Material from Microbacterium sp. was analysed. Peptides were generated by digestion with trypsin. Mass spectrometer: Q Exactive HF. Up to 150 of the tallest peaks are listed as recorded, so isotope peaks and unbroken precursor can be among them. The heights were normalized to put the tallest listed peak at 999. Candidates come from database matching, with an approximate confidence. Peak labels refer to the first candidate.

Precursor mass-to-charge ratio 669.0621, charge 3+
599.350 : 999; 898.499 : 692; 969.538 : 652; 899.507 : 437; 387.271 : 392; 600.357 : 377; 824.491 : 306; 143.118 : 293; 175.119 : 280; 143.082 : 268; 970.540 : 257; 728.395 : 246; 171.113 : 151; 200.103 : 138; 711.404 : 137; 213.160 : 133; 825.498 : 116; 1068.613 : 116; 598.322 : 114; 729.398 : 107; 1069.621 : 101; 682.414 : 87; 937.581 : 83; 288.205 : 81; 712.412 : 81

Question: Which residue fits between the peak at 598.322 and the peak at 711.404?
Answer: Delta = 113.082; match: leucine or isoleucine (L/I) (residue mass 113.084).

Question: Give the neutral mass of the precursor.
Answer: Multiplying (m/z − 1.00728) by 3 gives a neutral mass of 2004.164 Da.

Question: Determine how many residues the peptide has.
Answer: Number of residues: 20.

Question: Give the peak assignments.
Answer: y1 +R = 175.12; y2 +L = 288.21; y3 +V = 387.27; y5 +PD = 599.35; y6 +E = 728.40; y8 +GL = 898.50; y9 +A = 969.54; y10 +V = 1068.61; b2 +AA = 143.08; b3 +G = 200.10; b7 = 598.32; b8 +L = 711.40; b9 +L = 824.49; b10 +I = 937.58; int VA-CO = 143.12; int VA = 171.11; int LV = 213.16; y5 iso1 = 600.36; b8 iso1 = 712.41; y6 iso1 = 729.40; b9 iso1 = 825.50; y8 iso1 = 899.51; y9 iso1 = 970.54; y10 iso1 = 1069.62

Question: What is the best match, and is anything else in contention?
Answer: AAGADLVLLIVAGLEPDVLR
Certainty: 0.99